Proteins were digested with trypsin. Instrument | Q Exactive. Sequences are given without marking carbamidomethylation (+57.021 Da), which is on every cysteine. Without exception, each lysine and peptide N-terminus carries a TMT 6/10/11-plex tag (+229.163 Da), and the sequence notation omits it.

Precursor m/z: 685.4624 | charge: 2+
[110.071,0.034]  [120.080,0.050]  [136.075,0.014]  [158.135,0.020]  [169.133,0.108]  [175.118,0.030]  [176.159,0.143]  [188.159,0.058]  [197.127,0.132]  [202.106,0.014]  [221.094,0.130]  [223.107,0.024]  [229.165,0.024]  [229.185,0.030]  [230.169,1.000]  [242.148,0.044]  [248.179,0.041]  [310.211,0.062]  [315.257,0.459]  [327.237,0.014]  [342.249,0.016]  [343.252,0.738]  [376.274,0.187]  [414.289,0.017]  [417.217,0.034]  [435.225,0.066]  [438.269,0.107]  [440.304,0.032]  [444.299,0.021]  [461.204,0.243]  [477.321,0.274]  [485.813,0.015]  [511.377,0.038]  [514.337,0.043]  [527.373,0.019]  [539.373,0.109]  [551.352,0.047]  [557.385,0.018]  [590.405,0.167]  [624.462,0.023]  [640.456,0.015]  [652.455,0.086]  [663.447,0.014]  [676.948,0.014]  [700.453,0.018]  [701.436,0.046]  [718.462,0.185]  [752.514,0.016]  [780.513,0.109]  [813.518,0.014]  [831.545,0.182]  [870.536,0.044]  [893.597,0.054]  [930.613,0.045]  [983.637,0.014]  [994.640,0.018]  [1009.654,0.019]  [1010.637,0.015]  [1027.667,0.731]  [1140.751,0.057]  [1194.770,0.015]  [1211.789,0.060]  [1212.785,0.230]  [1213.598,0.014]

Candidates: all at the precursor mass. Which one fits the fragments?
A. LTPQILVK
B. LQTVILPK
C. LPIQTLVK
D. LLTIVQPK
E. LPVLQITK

LPVLQITK, listed as E. The matched b and y ions number 6 for A, 5 for B, 7 for C, 7 for D and 15 for E.

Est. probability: 99%
Interpreted peaks: whole tag 230.169, b1 343.252, y7 1027.667, a1 315.257, y2 477.321, y1 376.274, y4 718.462, y5 831.545, y3 590.405, int PV 197.127, b3 539.373, b5 780.513, int PV-CO 169.133, int PVLQ 438.269, b4 652.455, int PVL 310.211, b6 893.597, int PVLQI 551.352, y4-NH3 701.436, y6 930.613, int LQ 242.148, y7++ 514.337, a3 511.377, b2 440.304, a4 624.462, y7-H2O 1009.654, y4-H2O 700.453, b7 994.640, a5 752.514, y7-NH3 1010.637, precursor-NH3++ 676.948